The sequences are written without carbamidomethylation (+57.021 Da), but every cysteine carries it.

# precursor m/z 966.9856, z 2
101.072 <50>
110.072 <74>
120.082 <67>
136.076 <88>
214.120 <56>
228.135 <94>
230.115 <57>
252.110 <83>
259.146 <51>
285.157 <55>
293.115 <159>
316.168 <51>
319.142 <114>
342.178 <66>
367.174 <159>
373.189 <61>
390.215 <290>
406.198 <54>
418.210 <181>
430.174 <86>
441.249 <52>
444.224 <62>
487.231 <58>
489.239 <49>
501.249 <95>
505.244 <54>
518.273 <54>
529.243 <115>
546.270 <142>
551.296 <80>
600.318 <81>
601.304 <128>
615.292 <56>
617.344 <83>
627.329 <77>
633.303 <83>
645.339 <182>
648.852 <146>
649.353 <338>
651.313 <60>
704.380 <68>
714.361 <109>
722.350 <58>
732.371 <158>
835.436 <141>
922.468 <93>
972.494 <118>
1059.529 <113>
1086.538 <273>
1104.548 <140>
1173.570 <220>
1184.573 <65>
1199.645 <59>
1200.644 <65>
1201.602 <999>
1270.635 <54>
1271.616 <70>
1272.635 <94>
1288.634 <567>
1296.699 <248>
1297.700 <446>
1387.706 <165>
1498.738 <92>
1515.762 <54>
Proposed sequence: GFGGVQVSPPNENVAIHNP (very high, 99%)
Modifications: none
Bond coverage: 9 of 18
Measured neutral mass: 1931.957 Da
Identified fragments:
230.115,y2
367.174,y3
551.296,y5
1104.548,y10
1201.602,y11
601.304,y11^2
1288.634,y12
1387.706,y13
1515.762,y14
319.142,b4
418.210,b5
546.270,b6
645.339,b7
732.371,b8
1086.538,y10-H2O
1184.573,y11-NH3
1270.635,y12-H2O
1271.616,y12-NH3
1498.738,y14-NH3
529.243,b6-NH3
627.329,b7-H2O
714.361,b8-H2O
390.215,a5
518.273,a6
617.344,a7
704.380,a8
214.120,internal-NV
228.135,internal-VQ
252.110,internal-HN
285.157,internal-GVQ
342.178,internal-GGVQ
651.313,internal-PPNENV
101.072,imm(Q)
110.072,imm(H)
120.082,imm(F)

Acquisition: The sample was taken from Homo sapiens. Recorded for this sample: material: saliva; clinical group: healthy. Tandem mass spectra were obtained by HCD.